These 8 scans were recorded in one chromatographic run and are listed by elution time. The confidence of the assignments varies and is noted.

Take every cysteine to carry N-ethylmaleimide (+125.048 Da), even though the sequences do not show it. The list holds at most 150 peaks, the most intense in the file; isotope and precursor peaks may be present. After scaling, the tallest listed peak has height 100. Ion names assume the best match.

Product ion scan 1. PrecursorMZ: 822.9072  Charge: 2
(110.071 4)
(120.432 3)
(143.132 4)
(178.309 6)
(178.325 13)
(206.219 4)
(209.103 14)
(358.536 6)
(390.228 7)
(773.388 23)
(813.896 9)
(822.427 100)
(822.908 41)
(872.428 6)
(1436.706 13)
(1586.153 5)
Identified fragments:
  110.071 immonium H
  209.103 b2
  773.388 y8
  813.896 precursor-H2O(2+)
  822.908 precursor(2+)
  872.428 b8
  1436.706 y14
Best candidate: HATQSTFVPASAQSGR
ID confidence: 60%

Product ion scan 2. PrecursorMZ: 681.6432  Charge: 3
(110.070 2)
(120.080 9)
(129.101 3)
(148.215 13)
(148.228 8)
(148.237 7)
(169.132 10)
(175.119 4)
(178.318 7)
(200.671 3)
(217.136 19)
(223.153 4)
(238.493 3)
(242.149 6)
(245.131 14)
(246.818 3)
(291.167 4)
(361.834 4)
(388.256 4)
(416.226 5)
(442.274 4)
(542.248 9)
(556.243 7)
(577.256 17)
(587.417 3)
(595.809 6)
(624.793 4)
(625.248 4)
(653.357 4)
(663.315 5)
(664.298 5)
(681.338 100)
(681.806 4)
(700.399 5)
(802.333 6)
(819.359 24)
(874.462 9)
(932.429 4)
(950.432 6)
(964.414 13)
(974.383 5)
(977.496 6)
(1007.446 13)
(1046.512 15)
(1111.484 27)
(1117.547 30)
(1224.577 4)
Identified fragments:
  110.070 immonium H
  120.080 immonium F
  129.101 y1-H2O
  291.167 y3
  556.243 b11(2+)
  577.256 y7
  625.248 b6
  802.333 y9-NH3
  819.359 y9
  932.429 y10
  964.414 b10
  1111.484 b11
  1224.577 b12
Best candidate: N(deam)GTDVHPGANFINQGGGDGSK
ID confidence: 80%

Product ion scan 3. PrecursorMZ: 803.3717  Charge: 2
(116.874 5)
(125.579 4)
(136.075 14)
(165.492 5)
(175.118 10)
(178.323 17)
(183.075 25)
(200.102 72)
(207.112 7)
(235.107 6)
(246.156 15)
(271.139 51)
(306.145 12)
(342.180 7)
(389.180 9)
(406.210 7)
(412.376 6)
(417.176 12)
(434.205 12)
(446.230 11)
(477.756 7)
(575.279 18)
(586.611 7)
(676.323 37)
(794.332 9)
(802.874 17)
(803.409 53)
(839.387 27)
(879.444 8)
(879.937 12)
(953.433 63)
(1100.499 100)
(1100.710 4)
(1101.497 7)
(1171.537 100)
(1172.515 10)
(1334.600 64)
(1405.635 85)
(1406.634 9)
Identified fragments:
  136.075 immonium Y
  175.118 y1
  183.075 b2-NH3
  200.102 b2
  207.112 int(AY-CO)
  235.107 int(AY)
  246.156 y2
  271.139 b3
  306.145 int(AYA)
  406.210 a4
  417.176 b4-NH3
  434.205 b4
  446.230 y4
  575.279 y5
  676.323 y6
  802.874 precursor(2+)
  839.387 y7
  953.433 y8
  1100.499 y9
  1101.497 y9 M+1
  1171.537 y10
  1334.600 y11
  1405.635 y12
  1406.634 y12 M+1
Best candidate: AQAYAFNYTEAEAR selected as M+1
ID confidence: 99%

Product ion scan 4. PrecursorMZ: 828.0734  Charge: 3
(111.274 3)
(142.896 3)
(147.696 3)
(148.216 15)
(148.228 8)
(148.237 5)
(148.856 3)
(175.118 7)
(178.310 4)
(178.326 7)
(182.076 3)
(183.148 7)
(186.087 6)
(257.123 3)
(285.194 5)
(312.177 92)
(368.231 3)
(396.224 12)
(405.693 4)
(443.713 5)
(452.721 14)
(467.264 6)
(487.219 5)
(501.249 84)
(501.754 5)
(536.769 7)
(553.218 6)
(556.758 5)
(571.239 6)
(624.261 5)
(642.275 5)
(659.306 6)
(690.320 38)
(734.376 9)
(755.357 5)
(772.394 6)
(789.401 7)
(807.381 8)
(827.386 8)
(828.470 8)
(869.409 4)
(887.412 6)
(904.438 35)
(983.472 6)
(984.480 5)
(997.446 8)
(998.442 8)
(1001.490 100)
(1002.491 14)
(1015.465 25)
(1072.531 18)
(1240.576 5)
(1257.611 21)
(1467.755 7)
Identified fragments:
  175.118 y1
  186.087 int(GQ)
  257.123 int(GQA)
  312.177 y2
  396.224 int(QPLG)
  443.713 y8-H2O(2+)
  452.721 y8(2+)
  467.264 int(PLGQA)
  487.219 b5
  501.249 y9(2+)
  501.754 y9(2+) M+1
  536.769 y10(2+)
  571.239 b6-NH3
  642.275 b7-NH3
  659.306 b7
  734.376 y14(2+)
  755.357 b8-NH3
  772.394 b8
  789.401 y15-H2O(2+)
  807.381 y7
  869.409 b9-H2O
  887.412 b9
  904.438 y8
  983.472 y9-H2O
  984.480 y9-H2O M+1
  997.446 b10-H2O
  998.442 b10-NH3
  1001.490 y9
  1002.491 y9 M+1
  1015.465 b10
  1072.531 y10
  1240.576 y12-NH3
  1257.611 y12
  1467.755 y14
Best candidate: LGSDNTALDQPLGQAPPAH(ox)GVDHR
ID confidence: 65%

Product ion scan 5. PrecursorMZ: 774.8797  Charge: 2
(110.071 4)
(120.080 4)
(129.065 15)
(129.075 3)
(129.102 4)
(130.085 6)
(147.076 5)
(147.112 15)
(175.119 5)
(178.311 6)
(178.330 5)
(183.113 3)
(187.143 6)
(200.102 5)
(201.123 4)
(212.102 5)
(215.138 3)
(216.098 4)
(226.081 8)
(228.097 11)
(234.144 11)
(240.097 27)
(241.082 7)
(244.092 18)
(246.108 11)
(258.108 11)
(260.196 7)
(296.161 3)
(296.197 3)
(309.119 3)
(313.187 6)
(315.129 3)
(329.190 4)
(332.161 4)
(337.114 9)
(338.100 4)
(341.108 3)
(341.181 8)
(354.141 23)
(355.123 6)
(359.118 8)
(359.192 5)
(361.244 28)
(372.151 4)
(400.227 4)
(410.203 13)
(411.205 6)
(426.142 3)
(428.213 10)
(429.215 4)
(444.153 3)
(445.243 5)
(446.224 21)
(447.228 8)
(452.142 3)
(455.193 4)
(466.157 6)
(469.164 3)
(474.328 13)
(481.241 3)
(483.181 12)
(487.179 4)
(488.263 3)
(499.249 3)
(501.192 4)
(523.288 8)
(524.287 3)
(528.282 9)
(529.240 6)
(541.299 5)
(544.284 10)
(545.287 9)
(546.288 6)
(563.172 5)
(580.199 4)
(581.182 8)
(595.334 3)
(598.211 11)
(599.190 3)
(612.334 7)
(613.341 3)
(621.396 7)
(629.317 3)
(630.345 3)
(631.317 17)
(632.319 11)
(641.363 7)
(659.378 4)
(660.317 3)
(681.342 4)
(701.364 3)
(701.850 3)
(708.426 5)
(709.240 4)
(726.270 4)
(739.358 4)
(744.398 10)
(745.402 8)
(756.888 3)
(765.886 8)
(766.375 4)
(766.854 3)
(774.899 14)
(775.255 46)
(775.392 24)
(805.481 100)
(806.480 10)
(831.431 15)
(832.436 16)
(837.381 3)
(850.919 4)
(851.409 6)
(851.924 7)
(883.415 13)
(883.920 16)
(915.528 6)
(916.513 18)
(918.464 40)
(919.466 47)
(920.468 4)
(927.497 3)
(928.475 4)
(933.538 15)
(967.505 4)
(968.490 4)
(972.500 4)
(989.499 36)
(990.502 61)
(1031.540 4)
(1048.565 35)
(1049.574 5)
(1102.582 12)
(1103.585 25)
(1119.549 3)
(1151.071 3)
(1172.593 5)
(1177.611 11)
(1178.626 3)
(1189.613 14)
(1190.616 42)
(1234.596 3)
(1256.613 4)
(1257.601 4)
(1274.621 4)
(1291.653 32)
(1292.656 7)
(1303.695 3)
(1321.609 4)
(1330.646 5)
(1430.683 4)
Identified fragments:
  120.080 immonium F
  129.102 y1-H2O
  130.085 y1-NH3
  147.112 y1
  240.097 b2-H2O
  241.082 b2-NH3
  258.108 b2
  260.196 y2
  332.161 int(PSF)
  341.108 int(NED-H2O)
  354.141 b3-H2O
  355.123 b3-NH3
  359.118 int(NED)
  361.244 y3
  372.151 b3
  445.243 int(PSFI)
  474.328 y4
  483.181 b4-H2O
  487.179 int(QNED)
  501.192 b4
  546.288 int(PSFIT)
  598.211 b5-H2O
  599.190 b5-NH3
  621.396 y5
  659.378 int(PSFITI)
  701.850 y12-NH3(2+)
  708.426 y6
  726.270 b6-H2O
  805.481 y7
  806.480 y7 M+1
  915.528 y8-H2O
  916.513 y8-NH3
  933.538 y8
  1031.540 y9-NH3
  1048.565 y9
  1049.574 y9 M+1
  1177.611 y10
  1274.621 y11-NH3
  1291.653 y11
  1292.656 y11 M+1
Best candidate: Q(deam)QNEDQPSFITIK
ID confidence: 80%
Not ruled out: QQ(deam)NEDQPSFITIK [20%]

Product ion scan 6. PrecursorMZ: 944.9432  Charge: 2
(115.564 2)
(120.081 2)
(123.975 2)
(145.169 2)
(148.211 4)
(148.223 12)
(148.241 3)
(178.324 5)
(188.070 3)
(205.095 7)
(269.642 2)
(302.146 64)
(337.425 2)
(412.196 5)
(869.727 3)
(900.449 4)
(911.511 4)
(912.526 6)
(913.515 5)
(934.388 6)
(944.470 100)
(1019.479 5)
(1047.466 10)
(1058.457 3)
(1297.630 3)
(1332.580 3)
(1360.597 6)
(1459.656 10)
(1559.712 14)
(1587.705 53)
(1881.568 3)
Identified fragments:
  205.095 y1
  302.146 y2
  934.388 b8
  1019.479 a9
  1047.466 b9
  1297.630 y11
  1360.597 b12
  1459.656 b13
  1587.705 b14
Best candidate: ANNYEEGRIPSEVQPW
ID confidence: 90%

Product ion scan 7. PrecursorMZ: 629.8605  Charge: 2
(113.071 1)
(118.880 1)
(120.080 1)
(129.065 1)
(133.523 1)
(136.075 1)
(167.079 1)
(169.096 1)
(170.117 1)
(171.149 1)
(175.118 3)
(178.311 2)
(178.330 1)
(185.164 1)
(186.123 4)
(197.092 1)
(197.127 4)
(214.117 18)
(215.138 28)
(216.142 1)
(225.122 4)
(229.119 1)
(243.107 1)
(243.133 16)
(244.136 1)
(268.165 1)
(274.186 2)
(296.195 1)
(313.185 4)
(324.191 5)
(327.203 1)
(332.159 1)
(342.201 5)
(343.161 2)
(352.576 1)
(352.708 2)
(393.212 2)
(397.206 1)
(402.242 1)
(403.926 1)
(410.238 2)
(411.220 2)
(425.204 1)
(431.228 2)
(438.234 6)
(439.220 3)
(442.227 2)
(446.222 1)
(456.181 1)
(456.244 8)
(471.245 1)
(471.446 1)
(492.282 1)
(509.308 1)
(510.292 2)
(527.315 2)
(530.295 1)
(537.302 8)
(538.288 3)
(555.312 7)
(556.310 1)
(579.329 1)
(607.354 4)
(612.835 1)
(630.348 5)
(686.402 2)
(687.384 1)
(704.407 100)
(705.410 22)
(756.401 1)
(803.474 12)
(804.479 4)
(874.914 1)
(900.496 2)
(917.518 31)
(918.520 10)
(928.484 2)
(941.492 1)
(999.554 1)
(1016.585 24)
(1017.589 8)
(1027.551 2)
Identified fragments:
  120.080 immonium F
  175.118 y1
  186.123 int(VN-CO)
  197.127 int(VP)
  214.117 int(VN)
  215.138 a2
  216.142 a2 M+1
  225.122 b2-H2O
  243.133 b2
  244.136 b2 M+1
  274.186 y2
  313.185 int(VNV)
  324.191 b3-H2O
  327.203 int(IVN)
  332.159 int(PSF)
  342.201 b3
  352.708 y6(2+)
  402.242 y7(2+)
  410.238 int(VNVP)
  431.228 int(VPSF)
  438.234 b4-H2O
  439.220 b4-NH3
  456.244 b4
  527.315 a5
  530.295 int(PSFVV)
  537.302 b5-H2O
  538.288 b5-NH3
  555.312 b5
  556.310 b5 M+1
  607.354 y5
  686.402 y6-H2O
  687.384 y6-NH3
  704.407 y6
  705.410 y6 M+1
  803.474 y7
  804.479 y7 M+1
  900.496 y8-NH3
  917.518 y8
  918.520 y8 M+1
  999.554 y9-NH3
  1016.585 y9
  1017.589 y9 M+1
Best candidate: Q(deam)IVNVPSFVVR
ID confidence: 99%

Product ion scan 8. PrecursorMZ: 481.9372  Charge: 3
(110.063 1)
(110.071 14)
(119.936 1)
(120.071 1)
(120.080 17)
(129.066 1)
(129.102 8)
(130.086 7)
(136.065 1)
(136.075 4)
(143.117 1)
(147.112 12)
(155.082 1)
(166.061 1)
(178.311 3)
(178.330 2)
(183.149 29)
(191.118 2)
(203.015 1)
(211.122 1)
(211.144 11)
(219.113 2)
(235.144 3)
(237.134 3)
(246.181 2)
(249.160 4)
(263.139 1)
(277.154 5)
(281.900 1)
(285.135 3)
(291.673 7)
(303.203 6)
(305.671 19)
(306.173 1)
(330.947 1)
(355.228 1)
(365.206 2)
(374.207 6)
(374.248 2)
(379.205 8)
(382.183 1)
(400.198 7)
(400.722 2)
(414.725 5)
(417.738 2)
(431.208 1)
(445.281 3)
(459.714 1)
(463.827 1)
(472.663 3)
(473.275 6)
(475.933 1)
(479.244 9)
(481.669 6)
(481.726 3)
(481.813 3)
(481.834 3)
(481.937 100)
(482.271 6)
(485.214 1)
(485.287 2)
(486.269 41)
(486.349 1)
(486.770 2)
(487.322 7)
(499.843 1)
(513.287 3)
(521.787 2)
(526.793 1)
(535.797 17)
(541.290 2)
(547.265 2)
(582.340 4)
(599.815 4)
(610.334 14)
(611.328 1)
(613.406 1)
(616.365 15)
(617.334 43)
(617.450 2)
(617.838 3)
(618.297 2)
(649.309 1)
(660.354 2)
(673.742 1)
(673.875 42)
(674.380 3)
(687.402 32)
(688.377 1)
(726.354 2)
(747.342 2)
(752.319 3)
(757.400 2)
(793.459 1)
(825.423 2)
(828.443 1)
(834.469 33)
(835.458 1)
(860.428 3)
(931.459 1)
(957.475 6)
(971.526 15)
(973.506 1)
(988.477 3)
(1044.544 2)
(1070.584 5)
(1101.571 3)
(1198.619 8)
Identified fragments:
  110.071 immonium H
  120.080 immonium F
  129.066 int(AG)
  129.102 y1-H2O
  130.086 y1-NH3
  136.075 immonium Y
  147.112 y1
  183.149 a2
  191.118 int(FA-CO)
  211.144 b2
  219.113 int(FA)
  235.144 int(YV-CO)
  237.134 int(VH)
  246.181 y2
  249.160 int(LY-CO)
  263.139 int(YV)
  277.154 int(LY)
  285.135 int(HF)
  303.203 y3
  305.671 b5(2+)
  306.173 b5(2+) M+1
  374.207 b3
  379.205 b6(2+)
  400.198 int(YVH)
  414.725 b7(2+)
  417.738 y8(2+)
  445.281 a4
  473.275 b4
  475.933 precursor-H2O(3+)
  479.244 b8(2+)
  481.937 precursor(3+)
  482.271 precursor(3+) M+1
  485.214 int(HFAE)
  486.269 y9(2+)
  486.770 y9(2+) M+1
  487.322 y5
  526.793 y10-H2O(2+)
  535.797 y10(2+)
  547.265 int(YVHF)
  582.340 a5
  599.815 b11(2+)
  610.334 b5
  616.365 y6
  617.334 y11(2+)
  617.838 y11(2+) M+1
  673.875 y12(2+)
  674.380 y12(2+) M+1
  687.402 y7
  757.400 b6
  828.443 b7
  834.469 y8
  957.475 b8
  971.526 y9
  1198.619 b11
Best candidate: PLYVHFAELAGVK
ID confidence: 99%

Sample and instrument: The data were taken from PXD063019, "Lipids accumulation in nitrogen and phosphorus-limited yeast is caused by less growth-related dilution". Species listed for the study: Yarrowia lipolytica and Rhodotorula toruloides. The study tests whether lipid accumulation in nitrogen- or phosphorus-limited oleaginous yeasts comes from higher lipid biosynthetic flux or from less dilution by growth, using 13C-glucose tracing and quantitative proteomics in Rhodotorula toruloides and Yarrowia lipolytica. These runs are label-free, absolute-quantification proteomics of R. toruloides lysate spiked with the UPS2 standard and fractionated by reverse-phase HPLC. The sample: strain: IFO0880; material: cells; method: label-free data-dependent acquisition, Orbitrap Fusion Lumos. The protease used was trypsin. The data were collected using HCD fragmentation.